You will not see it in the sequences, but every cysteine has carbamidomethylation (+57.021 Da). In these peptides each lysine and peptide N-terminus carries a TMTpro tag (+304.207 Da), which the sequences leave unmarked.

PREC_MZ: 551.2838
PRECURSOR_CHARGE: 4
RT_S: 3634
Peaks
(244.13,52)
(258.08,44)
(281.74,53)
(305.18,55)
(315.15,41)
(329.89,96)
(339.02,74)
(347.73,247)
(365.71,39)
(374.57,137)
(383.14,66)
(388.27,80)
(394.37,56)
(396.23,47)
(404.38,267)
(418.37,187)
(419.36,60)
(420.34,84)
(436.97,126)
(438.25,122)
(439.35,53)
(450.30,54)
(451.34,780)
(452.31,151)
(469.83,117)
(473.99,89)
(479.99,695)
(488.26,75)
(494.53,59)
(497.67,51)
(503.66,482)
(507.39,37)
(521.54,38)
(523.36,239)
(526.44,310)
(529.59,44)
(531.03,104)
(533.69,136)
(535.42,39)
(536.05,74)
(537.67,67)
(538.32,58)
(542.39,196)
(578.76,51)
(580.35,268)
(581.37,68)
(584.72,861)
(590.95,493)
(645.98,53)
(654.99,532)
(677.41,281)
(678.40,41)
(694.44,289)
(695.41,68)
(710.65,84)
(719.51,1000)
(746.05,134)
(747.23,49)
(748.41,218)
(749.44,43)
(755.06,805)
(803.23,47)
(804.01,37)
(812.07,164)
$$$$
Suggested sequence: HMM[+15.9949]AFIEQEANEK (prob. 0.60); else HM[+15.9949]MAFIEQEANEK (prob. 0.40)
Matched peaks (best match): 451.34 [y1]; 580.35 [y2]; 694.44 [y3]; 347.73 [y3++]; 469.83 [b5++]; 526.44 [b6++]; 590.95 [b7++]; 654.99 [b8++]; 719.51 [b9++]; 755.06 [b10++]; 812.07 [b11++]; 677.41 [y3-NH3]; 748.41 [y4-NH3]; 746.05 [b10-H2O++]; 452.31 [y1 isotope]; 581.37 [y2 isotope]; 678.40 [y3-NH3 isotope]; 695.41 [y3 isotope]; 749.44 [y4-NH3 isotope]

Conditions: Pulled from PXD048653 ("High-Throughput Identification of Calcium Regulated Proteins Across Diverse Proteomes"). Species of origin: Homo sapiens. Sample conditions: strain: HEK293T; material: cell lysate, soluble fraction after heating; treatment: thermal gradient 42-62 °C (PISA); fraction: 3. The protease used was trypsin. Peptides were fragmented with CID and the spectra were recorded on Orbitrap Eclipse. Fragment m/z values are accurate only to about 0.5.